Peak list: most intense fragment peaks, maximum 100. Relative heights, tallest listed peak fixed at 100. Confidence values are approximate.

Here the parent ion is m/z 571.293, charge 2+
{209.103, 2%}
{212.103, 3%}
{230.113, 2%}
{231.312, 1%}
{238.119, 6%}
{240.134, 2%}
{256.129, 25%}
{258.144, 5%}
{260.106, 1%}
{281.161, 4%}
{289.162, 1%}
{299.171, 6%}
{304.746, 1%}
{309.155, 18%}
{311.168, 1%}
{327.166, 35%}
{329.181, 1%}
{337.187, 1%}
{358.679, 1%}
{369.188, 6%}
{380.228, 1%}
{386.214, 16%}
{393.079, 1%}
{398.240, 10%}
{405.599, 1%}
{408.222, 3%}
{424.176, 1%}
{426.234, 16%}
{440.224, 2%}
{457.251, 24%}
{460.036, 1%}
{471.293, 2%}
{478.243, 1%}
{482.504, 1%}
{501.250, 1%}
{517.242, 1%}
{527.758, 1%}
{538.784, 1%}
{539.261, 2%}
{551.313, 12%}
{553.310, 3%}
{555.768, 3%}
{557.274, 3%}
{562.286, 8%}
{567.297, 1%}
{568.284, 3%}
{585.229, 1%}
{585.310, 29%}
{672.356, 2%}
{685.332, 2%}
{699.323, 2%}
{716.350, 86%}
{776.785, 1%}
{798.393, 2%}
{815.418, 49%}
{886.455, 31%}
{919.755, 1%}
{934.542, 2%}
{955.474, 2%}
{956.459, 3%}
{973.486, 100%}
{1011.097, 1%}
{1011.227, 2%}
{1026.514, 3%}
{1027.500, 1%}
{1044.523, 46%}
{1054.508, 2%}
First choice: PASAVMQAPNR (99%)
Molecular formula: C47H80N16O15S
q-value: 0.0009
Protein match: NADH-ubiquinone oxidoreductase-like protein (CTHT_0026400, G0S6J1)
Position in protein: 54-64
Protein's organism: Chaetomium thermophilum
Residues the ladder does not order: N10-R11
Assigned peaks:
m/z 212.10: internal PN
m/z 230.11: internal ASA
m/z 238.12: b(3)-H2O
m/z 240.13: internal SAV-H2O
m/z 256.13: b(3)
m/z 258.14: internal SAV
m/z 260.11: internal MQ
m/z 289.16: y(2)
m/z 299.17: a(4)
m/z 309.16: b(4)-H2O
m/z 327.17: b(4)
m/z 329.18: internal ASAV
m/z 358.68: y(6) 2+
m/z 369.19: y(3)-NH3
m/z 386.21: y(3)
m/z 398.24: a(5)
m/z 408.22: b(5)-H2O
m/z 426.23: b(5)
m/z 440.22: y(4)-NH3
m/z 457.25: y(4)
m/z 478.24: y(9)-H2O 2+
m/z 539.26: b(6)-H2O
m/z 557.27: b(6)
m/z 562.29: precursor-H2O 2+
m/z 568.28: y(5)-NH3
m/z 585.31: y(5)
m/z 685.33: b(7)
m/z 699.32: y(6)-NH3
m/z 716.35: y(6)
m/z 798.39: y(7)-NH3
m/z 815.42: y(7)
m/z 886.46: y(8)
m/z 955.47: y(9)-H2O
m/z 956.46: y(9)-NH3
m/z 973.49: y(9)
m/z 1026.51: y(10)-H2O
m/z 1027.50: y(10)-NH3
m/z 1044.52: y(10)

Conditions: Sample origin: Thermochaetoides thermophila. The sample: material: purified mitochondrial complex I. Proteins were proteolysed with trypsin. Instrument: Orbitrap Fusion Lumos, HCD.